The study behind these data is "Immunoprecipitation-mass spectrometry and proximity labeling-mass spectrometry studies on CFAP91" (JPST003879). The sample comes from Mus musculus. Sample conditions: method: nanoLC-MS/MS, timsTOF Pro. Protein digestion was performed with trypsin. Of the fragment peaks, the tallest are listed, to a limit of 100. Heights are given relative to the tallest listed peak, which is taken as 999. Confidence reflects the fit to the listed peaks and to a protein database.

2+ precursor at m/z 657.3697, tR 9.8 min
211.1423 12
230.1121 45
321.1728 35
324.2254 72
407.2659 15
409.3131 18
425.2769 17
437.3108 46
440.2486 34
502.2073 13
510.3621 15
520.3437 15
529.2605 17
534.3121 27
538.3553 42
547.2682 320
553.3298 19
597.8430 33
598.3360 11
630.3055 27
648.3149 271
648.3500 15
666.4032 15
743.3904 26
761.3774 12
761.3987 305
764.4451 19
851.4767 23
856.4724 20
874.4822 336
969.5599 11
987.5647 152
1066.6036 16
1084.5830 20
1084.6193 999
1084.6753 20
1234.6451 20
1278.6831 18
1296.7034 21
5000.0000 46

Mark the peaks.
y3 at 321.1728; y5 at 547.2682; y6 at 648.3149; y7 at 761.3987; y8 at 874.4822; y9 at 987.5647; y10 at 1084.6193; b2 at 230.1121; b4 at 440.2486; b5 at 553.3298; y5-H2O at 529.2605; y6-H2O at 630.3055; y7-H2O at 743.3904; y8-H2O at 856.4724; y9-H2O at 969.5599; y10-H2O at 1066.6036; int(PL) at 211.1423; int(PLL) at 324.2254; int(PLLL) at 437.3108; int(PLLLT) at 538.3553

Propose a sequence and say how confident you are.
1) TQPLLLTPESSK | 99%

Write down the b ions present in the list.
b2, b4 and b5.

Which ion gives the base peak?
m/z 1084.6193 represents y10, namely the last 10 residues (PLLLTPESSK), charge 1+.

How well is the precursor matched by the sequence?
The calculated value is m/z 657.3692, and the resulting error is +0.8 ppm.

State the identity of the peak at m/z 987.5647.
Identity of m/z 987.5647: y9 - the last 9 residues (LLLTPESSK), charge 1+.